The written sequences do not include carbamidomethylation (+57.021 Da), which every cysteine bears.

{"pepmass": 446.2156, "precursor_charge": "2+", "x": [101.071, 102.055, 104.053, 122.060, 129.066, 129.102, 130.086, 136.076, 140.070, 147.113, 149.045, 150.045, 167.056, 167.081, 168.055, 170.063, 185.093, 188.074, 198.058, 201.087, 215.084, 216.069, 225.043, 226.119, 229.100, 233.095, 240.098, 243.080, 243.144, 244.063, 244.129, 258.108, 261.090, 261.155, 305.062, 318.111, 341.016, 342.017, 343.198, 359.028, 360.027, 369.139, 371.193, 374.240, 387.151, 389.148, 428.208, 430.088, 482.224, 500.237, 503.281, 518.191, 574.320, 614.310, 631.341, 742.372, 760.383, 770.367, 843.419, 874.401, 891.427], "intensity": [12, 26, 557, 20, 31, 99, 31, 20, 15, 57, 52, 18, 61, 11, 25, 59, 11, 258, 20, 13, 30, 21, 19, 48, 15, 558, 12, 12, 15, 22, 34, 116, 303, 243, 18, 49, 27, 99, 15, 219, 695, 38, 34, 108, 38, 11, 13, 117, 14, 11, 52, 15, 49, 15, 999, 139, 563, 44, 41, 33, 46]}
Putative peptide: MEGAEINK
Posterior probability: 0.99
PTMs: none | Calculated mass: 890.4168 Da | Error: -0.1 ppm | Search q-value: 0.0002 | Source protein: Kinesin-like protein KIF2C (KIF2C, Q99661) | Taxon: Homo sapiens | Observed mass: 890.417 Da
Labelled peaks:
m/z 147.113: y1
m/z 261.155: y2
m/z 374.240: y3
m/z 503.281: y4
m/z 574.320: y5
m/z 631.341: y6
m/z 760.383: y7
m/z 261.090: b2
m/z 318.111: b3
m/z 389.148: b4
m/z 518.191: b5
m/z 129.102: y1-H2O
m/z 130.086: y1-NH3
m/z 243.144: y2-H2O
m/z 244.129: y2-NH3
m/z 614.310: y6-NH3
m/z 742.372: y7-H2O
m/z 243.080: b2-H2O
m/z 233.095: a2
m/z 891.427: precursor
m/z 101.071: GA-CO internal
m/z 129.066: GA internal
m/z 201.087: AE internal
m/z 240.098: EGA-H2O internal
m/z 258.108: EGA internal
m/z 371.193: GAEI internal
m/z 387.151: EGAE internal
m/z 102.055: imm(E)
m/z 104.053: imm(M)

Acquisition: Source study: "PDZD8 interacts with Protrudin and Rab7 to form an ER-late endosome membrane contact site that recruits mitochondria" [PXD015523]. Material from Homo sapiens was analysed. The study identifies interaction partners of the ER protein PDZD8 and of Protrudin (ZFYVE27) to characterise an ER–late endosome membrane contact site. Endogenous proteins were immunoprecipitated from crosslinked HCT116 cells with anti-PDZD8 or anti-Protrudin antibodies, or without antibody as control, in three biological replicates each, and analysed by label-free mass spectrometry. The sample: strain: HCT116; material: cells; treatment: DSP crosslinking; extract: immunoprecipitation, on-bead tryptic digest. Digestion of the proteins employed trypsin. The instrument in this experiment was Q Exactive Plus. Peaks come from MaxQuant's processed lists, in which most multiply charged fragments are given as 1+.